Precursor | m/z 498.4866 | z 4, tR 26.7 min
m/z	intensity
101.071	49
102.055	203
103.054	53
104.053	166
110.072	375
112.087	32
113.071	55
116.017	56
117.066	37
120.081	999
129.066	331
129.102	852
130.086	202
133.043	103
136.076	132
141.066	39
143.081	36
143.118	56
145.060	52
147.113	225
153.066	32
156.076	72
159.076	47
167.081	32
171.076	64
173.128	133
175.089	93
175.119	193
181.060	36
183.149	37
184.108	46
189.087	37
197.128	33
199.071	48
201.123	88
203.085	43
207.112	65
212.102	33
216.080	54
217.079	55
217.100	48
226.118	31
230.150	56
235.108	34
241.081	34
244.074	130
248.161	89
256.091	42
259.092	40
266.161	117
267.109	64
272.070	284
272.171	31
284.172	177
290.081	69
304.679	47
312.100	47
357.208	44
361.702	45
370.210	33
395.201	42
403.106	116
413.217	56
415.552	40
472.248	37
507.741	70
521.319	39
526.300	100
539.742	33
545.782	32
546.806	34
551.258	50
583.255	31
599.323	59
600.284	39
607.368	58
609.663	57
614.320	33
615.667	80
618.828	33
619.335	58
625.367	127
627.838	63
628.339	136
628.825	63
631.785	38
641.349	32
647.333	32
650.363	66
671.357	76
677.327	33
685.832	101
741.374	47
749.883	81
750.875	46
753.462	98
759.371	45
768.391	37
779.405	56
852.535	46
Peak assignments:
  102.06 a1
  104.05 imm. M
  110.07 imm. H
  129.10 y1-H2O
  130.09 y1-NH3
  133.04 imm. C(cam)
  147.11 y1
  207.11 y3++
  266.16 y2-H2O
  272.07 b2-H2O
  284.17 y2
  290.08 b2
  304.68 y5-NH3++
  395.20 y3-H2O
  403.11 b3-H2O
  413.22 y3
  526.30 y4
  546.81 y9-H2O++
  599.32 y10++
  618.83 y11-H2O++
  619.34 y11-NH3++
  625.37 y5
  627.84 y11++
  671.36 y12++
  741.37 y14-H2O++
  753.46 y6
  852.54 y7
Candidates, best first: {"EC(+57.02)MAGTSGSEEVKVLEHK": "99%"}
Chemical formula: C81H135N23O31S2
Precursor error: +1.9 ppm
Explained intensity: 42%
Bonds covered: 11 of 17
Protein match: Kinectin (KTN1, Q86UP2)
Location: 1104-1121
Taxon: Homo sapiens
Observed mass: 1989.917 Da
Order not shown by the fragments: E1-C2, M3-T6, S9-E11

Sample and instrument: Origin (species): Homo sapiens. Sample conditions: material: peripheral blood mononuclear cells; treatment: inflammatory stimulation; extract: nuclear proteins; method: Q Exactive LC-MS/MS. Proteolysis: trypsin. The fragments were produced by HCD.